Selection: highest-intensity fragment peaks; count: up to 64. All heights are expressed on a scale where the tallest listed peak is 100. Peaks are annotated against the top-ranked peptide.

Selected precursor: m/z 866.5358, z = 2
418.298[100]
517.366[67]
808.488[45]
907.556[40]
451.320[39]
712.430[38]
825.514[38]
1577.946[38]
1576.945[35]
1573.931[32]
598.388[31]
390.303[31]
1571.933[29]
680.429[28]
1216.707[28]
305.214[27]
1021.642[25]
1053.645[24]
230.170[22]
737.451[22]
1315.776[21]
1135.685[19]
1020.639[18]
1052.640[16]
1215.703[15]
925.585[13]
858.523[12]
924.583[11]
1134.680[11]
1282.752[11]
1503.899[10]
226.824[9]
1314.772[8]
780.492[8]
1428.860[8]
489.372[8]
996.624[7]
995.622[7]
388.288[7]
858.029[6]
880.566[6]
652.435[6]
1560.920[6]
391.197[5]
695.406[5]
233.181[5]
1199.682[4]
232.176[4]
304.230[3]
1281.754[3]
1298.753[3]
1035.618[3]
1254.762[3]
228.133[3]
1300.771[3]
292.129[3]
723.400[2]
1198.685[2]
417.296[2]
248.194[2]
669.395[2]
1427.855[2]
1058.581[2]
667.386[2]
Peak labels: [(451.320, "y1"), (598.388, "y2"), (712.430, "y3"), (825.514, "y4"), (924.583, "y5"), (995.622, "y6"), (1052.640, "y7"), (1215.703, "y8"), (1314.772, "y9"), (418.298, "b1"), (517.366, "b2"), (680.429, "b3"), (737.451, "b4"), (808.488, "b5"), (907.556, "b6"), (1020.639, "b7"), (1134.680, "b8"), (1281.754, "b9"), (695.406, "y3-NH3"), (1035.618, "y7-NH3"), (1198.685, "y8-NH3"), (390.303, "a1"), (489.372, "a2"), (652.435, "a3"), (780.492, "a5"), (858.029, "precursor-NH3++"), (228.133, "internal LN"), (292.129, "internal YGA"), (391.197, "internal VYGA"), (305.214, "cleaved tag"), (925.585, "y5 isotope"), (996.624, "y6 isotope")]
Candidate sequences: {"(tmtpro)-LVYGAVLNFK(tmtpro)": "99%"}
Mods: a TMTpro tag on the N-terminus and a TMTpro tag on K10 | Cleavages seen: 9 of 9 | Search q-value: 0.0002 | Protein match: DNA-directed RNA polymerase subunit beta' (rpoC, Q6MJ10) | Species: Bdellovibrio bacteriovorus | Neutral mass: 1731.057 Da

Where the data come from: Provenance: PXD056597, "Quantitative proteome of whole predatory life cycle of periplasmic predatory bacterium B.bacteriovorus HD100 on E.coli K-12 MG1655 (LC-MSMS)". Sampled organism(s): Bdellovibrio bacteriovorus HD100. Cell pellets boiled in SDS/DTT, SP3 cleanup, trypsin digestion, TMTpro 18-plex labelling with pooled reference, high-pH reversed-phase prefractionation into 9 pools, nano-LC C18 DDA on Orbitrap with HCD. The sample: strain: HD100 and K-12 MG1655; material: cell pellet; genotype: wild type; medium: Ca/HEPES buffer. Digestion enzyme: trypsin. The experiment used Orbitrap Fusion Lumos as its mass spectrometer.